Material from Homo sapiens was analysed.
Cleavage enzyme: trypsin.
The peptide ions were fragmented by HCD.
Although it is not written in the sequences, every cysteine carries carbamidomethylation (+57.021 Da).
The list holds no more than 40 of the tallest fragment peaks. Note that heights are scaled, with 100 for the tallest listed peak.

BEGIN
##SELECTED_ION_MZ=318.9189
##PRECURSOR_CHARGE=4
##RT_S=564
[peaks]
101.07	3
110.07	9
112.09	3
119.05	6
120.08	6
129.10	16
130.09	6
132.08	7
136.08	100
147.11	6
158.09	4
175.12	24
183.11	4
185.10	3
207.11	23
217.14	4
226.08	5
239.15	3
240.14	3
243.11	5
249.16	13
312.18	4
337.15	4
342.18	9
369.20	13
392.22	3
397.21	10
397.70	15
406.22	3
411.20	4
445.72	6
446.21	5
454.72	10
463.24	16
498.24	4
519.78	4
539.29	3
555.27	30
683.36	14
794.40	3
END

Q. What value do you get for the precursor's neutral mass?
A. 1271.646 Da, from (m/z − 1.00728) × 4.

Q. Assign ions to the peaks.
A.
- 136.08: Y immonium
- 555.27: y5
- 175.12: y1
- 207.11: a2
- 463.24: y8^2
- 397.70: y7-17^2
- 683.36: y6
- 369.20: y3
- 454.72: y8-17^2
- 397.21: y7-18^2
- 110.07: H immonium
- 342.18: y6^2
- 243.11: int NQ
- 519.78: y9^2
- 312.18: y2
- 158.09: y1-17
- 498.24: y4
- 406.22: y7^2
- 112.09: R-17 immonium
- 185.10: y3^2
- 101.07: Q immonium
- 794.40: y7-17

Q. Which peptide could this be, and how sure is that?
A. AYLNQKGEGHR (very strong)

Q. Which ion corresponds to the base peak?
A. The peak at m/z 136.08 is assigned to Y immonium, which represents the immonium ion of tyrosine.

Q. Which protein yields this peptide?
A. Glycine dehydrogenase (decarboxylating), mitochondrial (GLDC, P23378), residues 631 to 641.

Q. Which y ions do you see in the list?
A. y1, y2, y3, y4, y5, y6, y7, y8 and y9.